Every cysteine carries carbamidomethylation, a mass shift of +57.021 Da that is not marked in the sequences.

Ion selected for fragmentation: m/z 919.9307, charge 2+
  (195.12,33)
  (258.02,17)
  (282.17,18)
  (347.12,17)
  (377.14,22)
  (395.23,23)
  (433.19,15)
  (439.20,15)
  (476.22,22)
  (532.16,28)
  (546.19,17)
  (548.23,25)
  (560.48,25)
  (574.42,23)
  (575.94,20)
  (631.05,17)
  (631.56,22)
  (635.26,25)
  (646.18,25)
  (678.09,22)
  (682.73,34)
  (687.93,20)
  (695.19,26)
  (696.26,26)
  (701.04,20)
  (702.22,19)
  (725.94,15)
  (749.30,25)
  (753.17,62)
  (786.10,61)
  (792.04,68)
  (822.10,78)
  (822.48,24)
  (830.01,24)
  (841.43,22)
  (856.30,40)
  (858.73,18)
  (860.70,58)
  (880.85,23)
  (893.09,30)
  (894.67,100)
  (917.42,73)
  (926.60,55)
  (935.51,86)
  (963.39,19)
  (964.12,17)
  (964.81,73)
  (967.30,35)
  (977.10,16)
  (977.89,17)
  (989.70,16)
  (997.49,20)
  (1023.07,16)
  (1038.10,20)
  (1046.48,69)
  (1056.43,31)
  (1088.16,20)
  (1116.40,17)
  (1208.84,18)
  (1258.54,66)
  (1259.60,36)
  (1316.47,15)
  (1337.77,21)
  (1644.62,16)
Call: GHSLADPDELRDQEEK
Match confidence: 0.90
PTMs: none; Formula: C75H119N23O31; Calculated mass: 1837.8442 Da; Backbone bonds with an ion: 6 of 15; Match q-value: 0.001; From protein: Pyruvate dehydrogenase E1 component subunit alpha (pdhA, Q10UV4); Position in protein: 264-279; Taxon: Trichodesmium erythraeum; Residues the ladder does not order: G1-H2, A5-D6, P7-D8, L10-K16
Annotation:
  (195.12,33) b2
  (258.02,17) y2-H2O
  (282.17,18) b3
  (347.12,17) ?
  (377.14,22) b4-H2O
  (395.23,23) b4
  (433.19,15) ?
  (439.20,15) ?
  (476.22,22) ?
  (532.16,28) ?
  (546.19,17) ?
  (548.23,25) ?
  (560.48,25) ?
  (574.42,23) ?
  (575.94,20) ?
  (631.05,17) ?
  (631.56,22) ?
  (635.26,25) ?
  (646.18,25) ?
  (678.09,22) ?
  (682.73,34) ?
  (687.93,20) ?
  (695.19,26) ?
  (696.26,26) ?
  (701.04,20) ?
  (702.22,19) ?
  (725.94,15) ?
  (749.30,25) ?
  (753.17,62) ?
  (786.10,61) ?
  (792.04,68) ?
  (822.10,78) ?
  (822.48,24) ?
  (830.01,24) ?
  (841.43,22) ?
  (856.30,40) ?
  (858.73,18) ?
  (860.70,58) ?
  (880.85,23) ?
  (893.09,30) ?
  (894.67,100) ?
  (917.42,73) y7
  (926.60,55) ?
  (935.51,86) ?
  (963.39,19) ?
  (964.12,17) ?
  (964.81,73) ?
  (967.30,35) ?
  (977.10,16) ?
  (977.89,17) ?
  (989.70,16) ?
  (997.49,20) ?
  (1023.07,16) ?
  (1038.10,20) ?
  (1046.48,69) y8
  (1056.43,31) ?
  (1088.16,20) ?
  (1116.40,17) ?
  (1208.84,18) ?
  (1258.54,66) y10
  (1259.60,36) y10 isotope
  (1316.47,15) ?
  (1337.77,21) ?
  (1644.62,16) y14

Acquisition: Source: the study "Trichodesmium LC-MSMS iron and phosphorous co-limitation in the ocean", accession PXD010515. Sample species: Trichodesmium erythraeum IMS101. Conditions of this sample: strain: IMS101. Proteolytic enzyme: trypsin. Acquisition was done on Orbitrap Fusion. Fragments were measured at unit resolution, so match them within 0.5 m/z.